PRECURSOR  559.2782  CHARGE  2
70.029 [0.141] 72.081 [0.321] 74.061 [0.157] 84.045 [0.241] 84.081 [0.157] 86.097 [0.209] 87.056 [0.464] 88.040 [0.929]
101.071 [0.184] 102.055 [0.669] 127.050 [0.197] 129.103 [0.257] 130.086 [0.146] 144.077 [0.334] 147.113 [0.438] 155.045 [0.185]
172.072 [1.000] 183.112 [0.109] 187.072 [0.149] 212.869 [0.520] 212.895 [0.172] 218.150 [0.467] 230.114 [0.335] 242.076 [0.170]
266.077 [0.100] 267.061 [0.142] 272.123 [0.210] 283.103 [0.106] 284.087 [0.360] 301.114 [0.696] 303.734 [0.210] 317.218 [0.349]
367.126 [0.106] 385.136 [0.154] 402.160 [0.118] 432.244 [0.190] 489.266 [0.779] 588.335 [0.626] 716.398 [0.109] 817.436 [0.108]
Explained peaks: 147.113 -> y1 +K | 218.150 -> y2 +A | 317.218 -> y3 +V | 432.244 -> y4 +D | 489.266 -> y5 +G | 588.335 -> y6 +V | 716.398 -> y7 +Q | 817.436 -> y8 +T | 172.072 -> b2 +NG | 301.114 -> b3 +E | 402.160 -> b4 +T | 129.103 -> y1-18 | 130.086 -> y1-17 | 155.045 -> b2-17 | 283.103 -> b3-18 | 284.087 -> b3-17 | 385.136 -> b4-17 | 87.056 -> a1 | 144.077 -> a2 | 187.072 -> internal GE | 230.114 -> internal TQ | 272.123 -> internal VGD | 72.081 -> V immonium | 74.061 -> T immonium | 84.045 -> E-18 immonium | 84.081 -> K-17 immonium | 88.040 -> D immonium | 101.071 -> Q immonium | 102.055 -> E immonium
Sequence: NGETQVGDVAK
Confidence in the match: confident, 99%
Modifications: none; Chemical formula: C45H76N14O19; Calculated monoisotopic mass: 1116.5411 Da; Explained intensity: 83%; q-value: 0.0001; Organism: Fructobacillus tropaeoli; Neutral mass: 1116.542 Da; Residues the ladder does not order: N1-G2

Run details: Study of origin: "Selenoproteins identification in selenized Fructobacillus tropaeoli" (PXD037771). The origin of the sample is Fructobacillus tropaeoli. Sample conditions: strain: CRL 2034; material: cell-free extract; medium: MRSf; time: 24 h growth; extract: size-exclusion chromatography selenium peak fraction, trypsin digest. Proteins were subjected to digestion with trypsin. Instrument: Q Exactive HF, HCD.